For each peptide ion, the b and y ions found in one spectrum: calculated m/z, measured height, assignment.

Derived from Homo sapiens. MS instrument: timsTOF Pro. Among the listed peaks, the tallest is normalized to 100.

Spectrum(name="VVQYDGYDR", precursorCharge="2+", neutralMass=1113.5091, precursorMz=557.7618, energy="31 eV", moz=[327.20,453.21,510.23,625.26,788.32,825.38,916.38], RelativeIntensity=[26,42,4,26,100,31,30], ion=["b3","y3","y4","y5","y6","b7","y7"])

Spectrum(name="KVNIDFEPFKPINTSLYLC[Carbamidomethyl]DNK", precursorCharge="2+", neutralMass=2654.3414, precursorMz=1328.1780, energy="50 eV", moz=[376.18,536.21,812.36,846.44,1012.48,1113.52,1218.65,1437.70], RelativeIntensity=[85,100,56,35,87,60,85,32], ion=["y3","y4","y6","b7","y8","y9","b10","y12"])

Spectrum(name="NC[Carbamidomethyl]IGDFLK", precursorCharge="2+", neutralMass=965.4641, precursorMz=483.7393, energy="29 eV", moz=[260.20,275.08,388.16,407.27,522.29,579.31,692.40,852.43], RelativeIntensity=[20,34,46,44,43,100,72,20], ion=["y2","b2","b3","y3","y4","y5","y6","y7"])

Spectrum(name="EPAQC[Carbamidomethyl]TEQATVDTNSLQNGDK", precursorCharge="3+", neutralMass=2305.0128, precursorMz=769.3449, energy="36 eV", moz=[546.25,561.26,674.35,687.28,761.38,816.32,875.42,944.38,976.47,1015.41,1091.50,1116.46,1190.56,1291.61], RelativeIntensity=[7,100,61,44,70,61,63,40,39,65,64,61,72,94], ion=["y10^2","y5","y6","b6","y7","b7","y8","b8","y9","b9","y10","b10","y11","y12"])

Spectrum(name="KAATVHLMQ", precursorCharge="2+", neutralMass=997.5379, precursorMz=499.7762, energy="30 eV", moz=[391.20,471.29,528.26,608.35,627.33,721.44,799.41,852.48,870.45], RelativeIntensity=[79,65,37,100,51,77,40,26,75], ion=["y3","b5","y4","b6","y5","b7","y7","b8","y8"])

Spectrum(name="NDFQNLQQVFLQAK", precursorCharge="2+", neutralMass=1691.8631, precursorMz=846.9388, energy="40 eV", moz=[230.08,346.21,377.15,459.29,505.20,606.36,619.25,705.43,732.33,833.49,860.39,961.55,988.45,1074.63,1087.52,1188.67,1234.59,1316.73], RelativeIntensity=[43,41,19,50,23,27,7,36,13,100,39,30,38,15,22,40,14,15], ion=["b2","y3","b3","y4","b4","y5","b5","y6","b6","y7","b7","y8","b8","y9","b9","y10","b10","y11"])

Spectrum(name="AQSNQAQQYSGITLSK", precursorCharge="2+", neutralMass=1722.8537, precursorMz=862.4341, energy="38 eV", moz=[287.14,401.18,448.28,529.24,618.38,705.41,728.33,856.39,868.48,996.54,1019.45,1106.49,1124.59,1195.63,1276.59,1323.69,1524.77,1577.76], RelativeIntensity=[40,78,36,88,24,39,44,67,36,49,35,100,50,31,36,15,30,47], ion=["b3","b4","y4","b5","y6","y7","b7","b8","y8","y9","b9","b10","y10","y11","b12","y12","y14","b15"])

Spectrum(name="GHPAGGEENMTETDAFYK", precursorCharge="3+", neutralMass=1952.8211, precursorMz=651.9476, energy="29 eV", moz=[310.18,368.16,420.20,457.24,528.28,541.22,553.25,605.74,606.26,643.31,674.79,735.31,744.36,831.85,849.35,873.40,974.45,980.39,1081.44,1105.49], RelativeIntensity=[43,58,17,60,25,41,61,63,44,31,54,100,71,34,94,58,50,30,46,31], ion=["y2","b8^2","b5","y3","y4","b11^2","y9^2","b12^2","b7","y5","y11^2","b8","y6","y15^2","b9","y7","y8","b10","b11","y9"])

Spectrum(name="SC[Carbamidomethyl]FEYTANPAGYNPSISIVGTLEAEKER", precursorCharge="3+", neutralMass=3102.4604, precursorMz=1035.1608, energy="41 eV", moz=[524.18,622.85,632.34,666.36,687.24,761.38,788.29,814.95,859.33,871.97,973.37,982.01,1032.53,1066.06,1123.08,1131.60,1158.60,1209.12,1290.65,1331.72], RelativeIntensity=[46,74,35,82,52,92,66,78,51,15,44,48,22,82,100,71,62,47,67,72], ion=["b4","y11^2","y5","y12^2","b5","y6","b6","y15^2","b7","y16^2","b8","y18^2","y9","y20^2","y21^2","y10","y22^2","y23^2","y24^2","y12"])

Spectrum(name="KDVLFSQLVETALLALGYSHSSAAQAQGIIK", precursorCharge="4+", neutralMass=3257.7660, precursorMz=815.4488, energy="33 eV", moz=[379.23,629.40,630.85,690.38,730.88,759.39,779.45,814.97,818.44,851.45,907.99,931.52,964.53,1030.59,1159.64], RelativeIntensity=[100,36,52,46,87,21,40,70,45,44,61,39,52,13,17], ion=["y7^2","y6","b11^2","b6","y14^2","y15^2","b14^2","b15^2","b7","y17^2","y18^2","b8","y19^2","b9","b10"])